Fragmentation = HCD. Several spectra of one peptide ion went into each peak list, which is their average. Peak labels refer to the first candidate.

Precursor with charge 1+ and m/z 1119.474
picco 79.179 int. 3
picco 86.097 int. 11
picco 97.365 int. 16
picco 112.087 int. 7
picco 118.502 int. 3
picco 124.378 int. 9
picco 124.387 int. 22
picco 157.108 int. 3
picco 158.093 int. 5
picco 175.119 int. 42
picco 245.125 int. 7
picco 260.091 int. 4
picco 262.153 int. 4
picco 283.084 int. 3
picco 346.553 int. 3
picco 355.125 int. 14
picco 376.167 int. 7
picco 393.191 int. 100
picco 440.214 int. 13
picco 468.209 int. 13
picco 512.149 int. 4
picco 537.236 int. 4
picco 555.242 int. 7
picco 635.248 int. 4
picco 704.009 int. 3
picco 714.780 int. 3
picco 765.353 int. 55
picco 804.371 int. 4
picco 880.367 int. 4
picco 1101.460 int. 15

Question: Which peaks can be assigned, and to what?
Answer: 175.119 = y(1) +R, 262.153 = y(2) +S, 393.191 = y(3) +M, 765.353 = y(7), 355.125 = b(3) +Q(-17.03)QD, 468.209 = b(4) +L, 555.242 = b(5) +S, 157.108 = y(1)-H2O, 635.248 = y(6)-NH3, 537.236 = b(5)-H2O, 440.214 = a(4), 1101.460 = parent-H2O, 260.091 = int(SGD), 86.097 = imm. L/I, 112.087 = imm. R-NH3

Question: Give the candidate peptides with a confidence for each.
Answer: Q(-17.03)QDLSGDMSR
Posterior probability: 99%
Close rivals: none

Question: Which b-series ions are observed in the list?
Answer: b3, b4 and b5.

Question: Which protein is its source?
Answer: N-acetylneuraminic acid outer membrane channel protein NanC (nanC, P69856), residues 138 to 147.

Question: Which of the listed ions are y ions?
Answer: y1, y2, y3 and y7.

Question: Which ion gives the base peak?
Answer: Identity of m/z 393.191: y(3) - the last 3 residues (MSR), charge 1+.